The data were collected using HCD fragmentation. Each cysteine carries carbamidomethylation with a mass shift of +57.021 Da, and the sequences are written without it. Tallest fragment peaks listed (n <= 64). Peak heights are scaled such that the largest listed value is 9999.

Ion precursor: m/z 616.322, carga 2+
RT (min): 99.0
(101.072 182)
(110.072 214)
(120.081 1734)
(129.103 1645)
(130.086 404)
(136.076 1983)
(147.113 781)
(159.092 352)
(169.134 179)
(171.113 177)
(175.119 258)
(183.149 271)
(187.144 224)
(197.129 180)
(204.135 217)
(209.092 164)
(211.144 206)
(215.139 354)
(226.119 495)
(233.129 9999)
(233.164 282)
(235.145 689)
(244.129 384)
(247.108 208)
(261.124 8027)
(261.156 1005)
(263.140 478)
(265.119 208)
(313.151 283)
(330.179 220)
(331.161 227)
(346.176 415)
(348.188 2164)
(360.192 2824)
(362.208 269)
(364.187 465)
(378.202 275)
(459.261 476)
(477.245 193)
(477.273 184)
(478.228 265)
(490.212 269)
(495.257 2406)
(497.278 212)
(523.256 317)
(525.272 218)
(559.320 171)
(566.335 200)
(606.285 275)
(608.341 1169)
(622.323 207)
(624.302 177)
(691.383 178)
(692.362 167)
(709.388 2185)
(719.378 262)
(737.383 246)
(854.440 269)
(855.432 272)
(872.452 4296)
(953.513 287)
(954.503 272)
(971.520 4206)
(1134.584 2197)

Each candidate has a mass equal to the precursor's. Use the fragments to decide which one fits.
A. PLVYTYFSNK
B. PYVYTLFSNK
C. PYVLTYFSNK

Choice B, PYVYTLFSNK.

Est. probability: 99%
Fragment annotation:
147.11  y1
261.16  y2
348.19  y3
495.26  y4
608.34  y5
709.39  y6
872.45  y7
971.52  y8
1134.58  y9
261.12  b2
360.19  b3
523.26  b4
624.30  b5
737.38  b6
129.10  y1-H2O
130.09  y1-NH3
244.13  y2-NH3
330.18  y3-H2O
331.16  y3-NH3
477.25  y4-H2O
478.23  y4-NH3
691.38  y6-H2O
692.36  y6-NH3
854.44  y7-H2O
855.43  y7-NH3
953.51  y8-H2O
954.50  y8-NH3
719.38  b6-H2O
233.13  a2
187.14  TL-CO internal
197.13  TL-H2O internal
215.14  TL internal
235.15  YV-CO internal
247.11  YT-H2O internal
263.14  YV internal
265.12  YT internal
346.18  VYT-H2O internal
362.21  TLF internal
364.19  VYT internal
378.20  YTL internal
477.27  VYTL internal
525.27  YTLF internal
120.08  imm. F
136.08  imm. Y